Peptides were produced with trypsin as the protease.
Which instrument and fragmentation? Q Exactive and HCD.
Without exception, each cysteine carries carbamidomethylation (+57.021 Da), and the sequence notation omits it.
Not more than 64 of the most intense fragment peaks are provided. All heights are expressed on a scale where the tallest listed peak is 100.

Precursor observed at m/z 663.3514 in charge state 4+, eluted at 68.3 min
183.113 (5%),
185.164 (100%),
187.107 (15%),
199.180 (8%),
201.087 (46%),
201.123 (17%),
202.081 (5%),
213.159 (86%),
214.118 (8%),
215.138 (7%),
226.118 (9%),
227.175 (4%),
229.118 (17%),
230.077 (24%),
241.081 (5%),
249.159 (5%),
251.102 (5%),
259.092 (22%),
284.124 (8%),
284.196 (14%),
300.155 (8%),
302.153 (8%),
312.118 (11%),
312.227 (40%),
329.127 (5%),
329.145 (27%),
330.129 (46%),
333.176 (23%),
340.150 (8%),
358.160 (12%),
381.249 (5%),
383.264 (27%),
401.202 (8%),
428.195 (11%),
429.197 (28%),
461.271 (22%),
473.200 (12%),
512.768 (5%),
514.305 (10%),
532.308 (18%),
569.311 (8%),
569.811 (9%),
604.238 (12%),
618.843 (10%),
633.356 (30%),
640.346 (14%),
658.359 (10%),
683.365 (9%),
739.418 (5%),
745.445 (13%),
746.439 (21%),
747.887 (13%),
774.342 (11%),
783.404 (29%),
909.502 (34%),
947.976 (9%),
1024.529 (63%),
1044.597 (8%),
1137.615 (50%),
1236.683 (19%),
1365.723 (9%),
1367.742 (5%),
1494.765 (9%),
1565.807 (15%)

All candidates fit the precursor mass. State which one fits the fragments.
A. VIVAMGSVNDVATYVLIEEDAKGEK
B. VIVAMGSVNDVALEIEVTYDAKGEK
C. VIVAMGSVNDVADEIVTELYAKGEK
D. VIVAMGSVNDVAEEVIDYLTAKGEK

Answer D: VIVAMGSVNDVAEEVIDYLTAKGEK.

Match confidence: 99%
Marked peaks: y3 = 333.176; y4 = 461.271; y5 = 532.308; y6 = 633.356; y7 = 746.439; y8 = 909.502; y9 = 1024.529; y9^2 = 512.768; y10 = 1137.615; y10^2 = 569.311; y11 = 1236.683; y11^2 = 618.843; y12 = 1365.723; y12^2 = 683.365; y13 = 1494.765; y13^2 = 747.887; y14 = 1565.807; y14^2 = 783.404; b2 = 213.159; b3 = 312.227; b4 = 383.264; b5 = 514.305; b7 = 658.359; b7-H2O = 640.346; b8-H2O = 739.418; a2 = 185.164; internal SV = 187.107; internal AE = 201.087; internal EV-CO = 201.123; internal ND-CO = 202.081; internal VN = 214.118; internal LT = 215.138; internal EV = 229.118; internal ND = 230.077; internal EE-H2O = 241.081; internal EE = 259.092; internal IVA = 284.196; internal VAE = 300.155; internal VAM = 302.153; internal AEE-H2O = 312.118; internal VND = 329.145; internal AEE = 330.129; internal EEV-H2O = 340.150; internal EEV = 358.160; internal VAEE = 429.197; y10^2 M+1 = 569.811